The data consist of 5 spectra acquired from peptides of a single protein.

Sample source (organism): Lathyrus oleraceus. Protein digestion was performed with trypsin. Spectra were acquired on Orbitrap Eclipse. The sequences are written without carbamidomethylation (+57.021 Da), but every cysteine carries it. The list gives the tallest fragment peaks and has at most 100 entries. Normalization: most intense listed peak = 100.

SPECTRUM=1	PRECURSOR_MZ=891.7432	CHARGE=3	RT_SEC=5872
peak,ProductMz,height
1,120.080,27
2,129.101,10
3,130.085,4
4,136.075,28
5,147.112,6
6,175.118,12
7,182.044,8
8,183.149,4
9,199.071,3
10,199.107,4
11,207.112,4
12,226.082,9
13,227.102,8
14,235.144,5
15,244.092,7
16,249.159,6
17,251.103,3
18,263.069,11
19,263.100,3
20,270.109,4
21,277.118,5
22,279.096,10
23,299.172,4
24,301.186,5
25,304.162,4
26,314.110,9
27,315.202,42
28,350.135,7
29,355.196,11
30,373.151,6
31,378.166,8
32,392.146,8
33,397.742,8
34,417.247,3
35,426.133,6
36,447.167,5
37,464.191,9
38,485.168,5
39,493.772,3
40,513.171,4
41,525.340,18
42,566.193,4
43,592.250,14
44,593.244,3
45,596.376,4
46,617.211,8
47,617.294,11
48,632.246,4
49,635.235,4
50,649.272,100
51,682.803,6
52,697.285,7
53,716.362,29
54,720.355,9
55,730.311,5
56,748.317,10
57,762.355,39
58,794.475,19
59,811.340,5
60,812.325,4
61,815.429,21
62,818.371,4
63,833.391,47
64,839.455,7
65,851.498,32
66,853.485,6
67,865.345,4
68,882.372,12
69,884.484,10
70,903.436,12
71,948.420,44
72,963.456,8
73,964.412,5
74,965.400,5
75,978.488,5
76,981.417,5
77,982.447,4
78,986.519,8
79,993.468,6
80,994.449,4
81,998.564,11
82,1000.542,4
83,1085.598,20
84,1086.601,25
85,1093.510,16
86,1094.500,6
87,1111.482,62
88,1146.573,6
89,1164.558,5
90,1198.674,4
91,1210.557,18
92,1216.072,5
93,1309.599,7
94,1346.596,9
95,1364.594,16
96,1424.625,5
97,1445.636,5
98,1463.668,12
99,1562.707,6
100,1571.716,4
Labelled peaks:
- Imm-F, 120.080
- Imm-Y, 136.075
- y1, 175.118
- int PE-CO, 199.107
- b2-H2O, 226.082
- int PE, 227.102
- b2, 244.092
- int YD-CO, 251.103
- int FD, 263.100
- int FE, 277.118
- int YD, 279.096
- int IGQ, 299.172
- y2, 304.162
- int YDA, 350.135
- int PEK, 355.196
- b3-H2O, 373.151
- int VYD, 378.166
- int FED, 392.146
- y3-NH3, 447.167
- y3, 464.191
- y4, 592.250
- int PEKFD, 617.294
- y5-NH3, 632.246
- b5, 635.235
- y5, 649.272
- b11++, 682.803
- int PEKFDV, 716.362
- b6-H2O, 730.311
- b6, 748.317
- y6, 762.355
- y7, 833.391
- y8, 948.420
- y16++, 963.456
- y9, 1111.482
- y10, 1210.557
- b11-H2O, 1346.596
- b11, 1364.594
- b12, 1463.668
- y13, 1571.716
Peptide call: ENFEDLPEKFDVVYDAIGQCER (firm)

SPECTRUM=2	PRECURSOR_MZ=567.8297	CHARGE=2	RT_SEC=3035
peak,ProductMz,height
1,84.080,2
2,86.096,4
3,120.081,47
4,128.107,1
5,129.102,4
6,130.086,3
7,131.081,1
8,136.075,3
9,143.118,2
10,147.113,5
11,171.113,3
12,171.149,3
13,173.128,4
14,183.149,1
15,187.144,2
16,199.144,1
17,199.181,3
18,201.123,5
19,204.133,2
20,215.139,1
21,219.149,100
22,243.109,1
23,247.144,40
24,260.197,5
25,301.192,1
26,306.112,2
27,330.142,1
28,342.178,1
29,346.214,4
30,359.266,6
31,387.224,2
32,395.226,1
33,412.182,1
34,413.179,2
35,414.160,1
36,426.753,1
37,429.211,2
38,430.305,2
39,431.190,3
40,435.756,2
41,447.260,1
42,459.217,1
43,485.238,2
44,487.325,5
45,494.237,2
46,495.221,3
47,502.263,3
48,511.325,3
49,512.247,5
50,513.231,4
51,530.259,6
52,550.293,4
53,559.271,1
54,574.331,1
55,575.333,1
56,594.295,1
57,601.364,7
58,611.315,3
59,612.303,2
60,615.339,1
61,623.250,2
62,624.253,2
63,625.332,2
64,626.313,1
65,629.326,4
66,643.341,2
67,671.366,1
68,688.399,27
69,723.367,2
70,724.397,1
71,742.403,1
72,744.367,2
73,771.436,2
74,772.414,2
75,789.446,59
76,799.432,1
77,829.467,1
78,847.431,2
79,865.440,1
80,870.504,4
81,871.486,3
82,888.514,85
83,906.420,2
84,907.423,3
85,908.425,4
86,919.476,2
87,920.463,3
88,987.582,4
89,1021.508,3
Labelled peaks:
- Imm-K-NH3, 84.080
- Imm-L/I, 86.096
- Imm-F, 120.081
- y1-H2O, 129.102
- y1-NH3, 130.086
- int AV-CO, 143.118
- y1, 147.113
- int AV, 171.113
- int VV-CO, 171.149
- int VT-CO, 173.128
- int VV, 199.144
- int VT, 201.123
- a2, 219.149
- int NGA, 243.109
- b2, 247.144
- y2, 260.197
- int SNGA, 330.142
- int NGAV, 342.178
- b3, 346.214
- y3, 359.266
- int VVTS, 387.224
- y8++, 395.226
- y4, 430.305
- y9-H2O++, 435.756
- b4, 447.260
- y5, 487.325
- y6, 601.364
- y7-NH3, 671.366
- y7, 688.399
- y8-H2O, 771.436
- y8-NH3, 772.414
- y8, 789.446
- y9-H2O, 870.504
- y9-NH3, 871.486
- y9, 888.514
- y10, 987.582
Peptide call: FVVTSNGAVLK (firm)

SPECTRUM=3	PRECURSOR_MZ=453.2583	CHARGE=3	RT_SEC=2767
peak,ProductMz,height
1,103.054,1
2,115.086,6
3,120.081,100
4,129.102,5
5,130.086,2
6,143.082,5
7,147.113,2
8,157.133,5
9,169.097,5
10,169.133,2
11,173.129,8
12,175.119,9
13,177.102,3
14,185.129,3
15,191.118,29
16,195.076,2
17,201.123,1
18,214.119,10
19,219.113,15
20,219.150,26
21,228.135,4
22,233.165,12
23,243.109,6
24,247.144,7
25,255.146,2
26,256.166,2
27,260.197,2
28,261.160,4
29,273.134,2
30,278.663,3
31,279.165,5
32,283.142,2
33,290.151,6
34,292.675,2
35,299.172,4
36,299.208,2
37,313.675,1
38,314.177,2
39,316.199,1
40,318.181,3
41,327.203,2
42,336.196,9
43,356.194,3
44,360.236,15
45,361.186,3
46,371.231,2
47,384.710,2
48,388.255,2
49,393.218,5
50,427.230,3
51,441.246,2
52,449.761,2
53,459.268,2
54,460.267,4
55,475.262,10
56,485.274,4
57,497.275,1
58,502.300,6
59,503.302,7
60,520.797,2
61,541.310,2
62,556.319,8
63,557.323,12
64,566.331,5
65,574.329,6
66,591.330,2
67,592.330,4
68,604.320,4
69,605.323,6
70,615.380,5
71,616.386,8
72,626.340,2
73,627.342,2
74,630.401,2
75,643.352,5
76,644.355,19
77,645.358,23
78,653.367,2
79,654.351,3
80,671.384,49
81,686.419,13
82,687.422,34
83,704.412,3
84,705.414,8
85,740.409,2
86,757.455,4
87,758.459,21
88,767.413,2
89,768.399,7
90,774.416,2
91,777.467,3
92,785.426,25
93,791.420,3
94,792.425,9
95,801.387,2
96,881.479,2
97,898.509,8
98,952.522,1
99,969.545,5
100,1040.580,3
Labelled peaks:
- int AA-CO, 115.086
- Imm-F, 120.081
- int AA, 143.082
- int AL-CO, 157.133
- y1, 175.119
- int AL, 185.129
- int FA-CO, 191.118
- int AAA, 214.119
- int FA, 219.113
- a2, 219.150
- int LN, 228.135
- b2, 247.144
- int AAL, 256.166
- y5-H2O++, 278.663
- int FAA, 290.151
- int ALN, 299.172
- b3, 318.181
- int AAAL, 327.203
- y6++, 336.196
- y3, 360.236
- int FAAA, 361.186
- y7++, 393.218
- y8-NH3++, 441.246
- y8++, 449.761
- y4, 475.262
- y9++, 485.274
- int PVDGK, 497.275
- y10++, 520.797
- y11++, 556.319
- y5, 574.329
- b12++, 592.330
- y6-H2O, 653.367
- y6-NH3, 654.351
- y6, 671.384
- b8-NH3, 767.413
- y7-NH3, 768.399
- y7, 785.426
- y8-NH3, 881.479
- y8, 898.509
- y9-NH3, 952.522
- y9, 969.545
- y10, 1040.580
Peptide call: VFAAALNPVDGKR (firm)

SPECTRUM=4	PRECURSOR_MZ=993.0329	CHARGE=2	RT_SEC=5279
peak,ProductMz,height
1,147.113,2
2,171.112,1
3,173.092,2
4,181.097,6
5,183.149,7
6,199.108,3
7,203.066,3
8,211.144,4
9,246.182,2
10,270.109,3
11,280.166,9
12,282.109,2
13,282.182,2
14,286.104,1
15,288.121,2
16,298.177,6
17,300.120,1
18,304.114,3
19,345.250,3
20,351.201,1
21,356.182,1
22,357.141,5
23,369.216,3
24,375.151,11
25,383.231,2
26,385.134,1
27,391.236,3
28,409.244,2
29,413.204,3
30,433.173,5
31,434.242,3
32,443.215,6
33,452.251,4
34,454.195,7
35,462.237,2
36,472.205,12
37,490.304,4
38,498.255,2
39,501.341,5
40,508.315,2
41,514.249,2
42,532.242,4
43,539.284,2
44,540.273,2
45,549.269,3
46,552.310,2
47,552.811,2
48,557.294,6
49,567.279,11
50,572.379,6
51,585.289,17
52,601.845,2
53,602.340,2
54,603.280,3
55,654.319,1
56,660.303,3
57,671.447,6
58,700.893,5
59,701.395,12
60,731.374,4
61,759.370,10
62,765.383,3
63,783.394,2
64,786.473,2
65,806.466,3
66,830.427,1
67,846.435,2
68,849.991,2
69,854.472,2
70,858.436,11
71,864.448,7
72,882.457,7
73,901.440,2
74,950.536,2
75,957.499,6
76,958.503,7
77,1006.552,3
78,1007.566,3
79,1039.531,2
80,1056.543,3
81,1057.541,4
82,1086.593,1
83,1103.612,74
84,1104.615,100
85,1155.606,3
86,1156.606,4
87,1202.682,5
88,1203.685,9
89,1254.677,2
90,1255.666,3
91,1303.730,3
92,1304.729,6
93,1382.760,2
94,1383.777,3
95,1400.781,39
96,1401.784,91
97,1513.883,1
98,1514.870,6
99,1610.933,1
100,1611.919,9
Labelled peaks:
- y1, 147.113
- b2, 173.092
- y2, 246.182
- b3-H2O, 270.109
- int SPL-H2O, 280.166
- int DSP-H2O, 282.109
- int TDS-H2O, 286.104
- b3, 288.121
- int SPL, 298.177
- int DSP, 300.120
- int TDS, 304.114
- y3, 345.250
- b4-H2O, 357.141
- b4, 375.151
- int PLPT, 409.244
- int DSPL, 413.204
- int PGYD, 433.173
- int PTVPG, 452.251
- b5-H2O, 454.195
- b5, 472.205
- y5, 501.341
- int PLPTV, 508.315
- int PGYDV, 532.242
- y11++, 552.310
- a6, 557.294
- b6-H2O, 567.279
- y6, 572.379
- b6, 585.289
- y12++, 601.845
- int PGYDVA, 603.280
- y7, 671.447
- y14++, 700.893
- b8-H2O, 765.383
- b8, 783.394
- y8, 786.473
- b9-H2O, 864.448
- b9, 882.457
- y10, 1006.552
- y11-NH3, 1086.593
- y11, 1103.612
- y11 isotope, 1104.615
- y12, 1202.682
- y13, 1303.730
- y14-H2O, 1382.760
- y14, 1400.781
- y16, 1610.933
Peptide call: ATDSPLPTVPGYDVAGVVVK (firm)

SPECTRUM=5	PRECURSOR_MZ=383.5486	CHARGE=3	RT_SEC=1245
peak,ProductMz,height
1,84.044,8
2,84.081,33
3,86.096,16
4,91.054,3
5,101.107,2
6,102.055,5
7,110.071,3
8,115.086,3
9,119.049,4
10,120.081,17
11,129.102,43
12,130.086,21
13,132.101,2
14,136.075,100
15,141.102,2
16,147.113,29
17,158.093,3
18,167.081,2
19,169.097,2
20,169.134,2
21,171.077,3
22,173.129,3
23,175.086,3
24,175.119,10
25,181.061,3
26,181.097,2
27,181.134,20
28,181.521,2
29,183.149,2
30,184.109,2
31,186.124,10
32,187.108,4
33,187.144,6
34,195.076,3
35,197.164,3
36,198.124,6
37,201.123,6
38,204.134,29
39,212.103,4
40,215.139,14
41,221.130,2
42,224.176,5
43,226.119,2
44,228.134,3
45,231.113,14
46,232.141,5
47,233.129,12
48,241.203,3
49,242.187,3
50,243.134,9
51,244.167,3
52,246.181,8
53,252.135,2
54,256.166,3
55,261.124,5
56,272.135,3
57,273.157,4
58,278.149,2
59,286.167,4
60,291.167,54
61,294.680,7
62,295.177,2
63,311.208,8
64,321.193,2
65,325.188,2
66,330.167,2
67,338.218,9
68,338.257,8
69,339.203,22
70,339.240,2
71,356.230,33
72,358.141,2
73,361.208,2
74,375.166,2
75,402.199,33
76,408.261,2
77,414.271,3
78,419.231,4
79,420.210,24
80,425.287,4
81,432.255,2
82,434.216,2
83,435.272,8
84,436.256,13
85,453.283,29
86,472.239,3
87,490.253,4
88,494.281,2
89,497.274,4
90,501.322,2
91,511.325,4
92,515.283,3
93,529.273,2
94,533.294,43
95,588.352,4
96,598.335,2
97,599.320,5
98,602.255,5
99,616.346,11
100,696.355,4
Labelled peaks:
- Imm-E-H2O, 84.044
- Imm-K-NH3, 84.081
- Imm-L/I, 86.096
- a1, 101.107
- Imm-E, 102.055
- y1-H2O, 129.102
- y1-NH3, 130.086
- Imm-Y, 136.075
- y1, 147.113
- int NP-CO, 184.109
- y2-H2O, 186.124
- y2-NH3, 187.108
- y2, 204.134
- int NP, 212.103
- int LE-CO, 215.139
- b2-H2O, 224.176
- int LN, 228.134
- int PY-CO, 233.129
- b2, 242.187
- int LE, 243.134
- int PY, 261.124
- y3-H2O, 273.157
- y3, 291.167
- int LNP, 325.188
- int LES, 330.167
- b3-H2O, 338.218
- b3-NH3, 339.203
- b3, 356.230
- int NPY, 375.166
- y4-H2O, 402.199
- y4, 420.210
- a4, 425.287
- b4-H2O, 435.272
- b4-NH3, 436.256
- b4, 453.283
- y5-H2O, 515.283
- y5, 533.294
- a5, 588.352
- b5-H2O, 598.335
- b5-NH3, 599.320
- b5, 616.346
- y6, 696.355
Peptide call: KLNPYLESGK (firm)

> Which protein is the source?
Enoyl reductase (ER) domain-containing protein (KIW84_043701, A0A9D4XEI3, Pisum sativum).

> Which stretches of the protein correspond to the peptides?
VFAAALNPVDGKR (114-126), ATDSPLPTVPGYDVAGVVVK (133-152), ENFEDLPEKFDVVYDAIGQCER (284-305), FVVTSNGAVLK (330-340), KLNPYLESGK (341-350).

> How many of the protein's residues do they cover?
20% (76 of 388 residues).